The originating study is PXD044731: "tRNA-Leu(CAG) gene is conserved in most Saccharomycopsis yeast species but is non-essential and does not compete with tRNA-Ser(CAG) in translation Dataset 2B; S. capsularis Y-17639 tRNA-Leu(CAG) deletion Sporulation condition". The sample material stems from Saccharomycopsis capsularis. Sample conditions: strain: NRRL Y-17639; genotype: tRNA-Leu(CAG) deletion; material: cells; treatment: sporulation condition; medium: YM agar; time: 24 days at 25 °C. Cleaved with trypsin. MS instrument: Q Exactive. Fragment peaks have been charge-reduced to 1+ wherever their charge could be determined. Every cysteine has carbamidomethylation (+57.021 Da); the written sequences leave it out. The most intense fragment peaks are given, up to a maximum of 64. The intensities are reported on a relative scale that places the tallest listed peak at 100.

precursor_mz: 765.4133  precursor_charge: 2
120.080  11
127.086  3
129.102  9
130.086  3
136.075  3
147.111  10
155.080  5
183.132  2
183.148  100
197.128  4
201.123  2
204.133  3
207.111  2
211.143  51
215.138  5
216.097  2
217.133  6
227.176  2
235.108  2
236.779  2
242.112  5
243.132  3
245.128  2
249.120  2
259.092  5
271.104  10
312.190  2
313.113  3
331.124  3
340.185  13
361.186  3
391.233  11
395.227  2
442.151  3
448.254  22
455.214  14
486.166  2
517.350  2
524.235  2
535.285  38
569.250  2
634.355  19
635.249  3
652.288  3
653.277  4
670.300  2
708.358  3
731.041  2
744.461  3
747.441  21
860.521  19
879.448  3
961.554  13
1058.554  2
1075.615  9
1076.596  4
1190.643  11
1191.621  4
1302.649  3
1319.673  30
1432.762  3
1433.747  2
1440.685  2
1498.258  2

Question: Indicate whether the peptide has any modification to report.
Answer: Yes, the peptide bears an acetaldehyde adduct on the N-terminus.

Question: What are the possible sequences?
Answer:
#1 [Delta:H(2)C(2)]-ALEDNTLLVSGPFK, probability 85%
#2 none of these, probability 15%

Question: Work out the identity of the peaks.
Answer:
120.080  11 F immonium
127.086  3 int. GP-CO
129.102  9 y(1)-H2O
130.086  3 y(1)-NH3
136.075  3 unassigned
147.111  10 y(1)
155.080  5 int. GP
183.132  2 unassigned
183.148  100 a(2)
197.128  4 int. TL-H2O
201.123  2 unassigned
204.133  3 unassigned
207.111  2 unassigned
211.143  51 b(2)
215.138  5 int. TL
216.097  2 int. NT
217.133  6 int. PF-CO
227.176  2 int. LL
235.108  2 unassigned
236.779  2 unassigned
242.112  5 int. SGP
243.132  3 int. LE
245.128  2 int. PF
249.120  2 unassigned
259.092  5 unassigned
271.104  10 unassigned
312.190  2 a(3)
313.113  3 int. DNT-H2O
331.124  3 int. DNT
340.185  13 b(3)
361.186  3 unassigned
391.233  11 y(3)
395.227  2 unassigned
442.151  3 unassigned
448.254  22 y(4)
455.214  14 b(4)
486.166  2 unassigned
517.350  2 unassigned
524.235  2 unassigned
535.285  38 y(5)
569.250  2 b(5)
634.355  19 y(6)
635.249  3 unassigned
652.288  3 b(6)-H2O
653.277  4 b(6)-NH3
670.300  2 b(6)
708.358  3 unassigned
731.041  2 unassigned
744.461  3 unassigned
747.441  21 y(7)
860.521  19 y(8)
879.448  3 b(8)-NH3
961.554  13 y(9)
1058.554  2 unassigned
1075.615  9 y(10)
1076.596  4 unassigned
1190.643  11 y(11)
1191.621  4 unassigned
1302.649  3 y(12)-NH3
1319.673  30 y(12)
1432.762  3 y(13)
1433.747  2 unassigned
1440.685  2 unassigned
1498.258  2 unassigned

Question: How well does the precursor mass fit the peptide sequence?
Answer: Referenced to the computed m/z of 765.4141, the error is -1.1 ppm.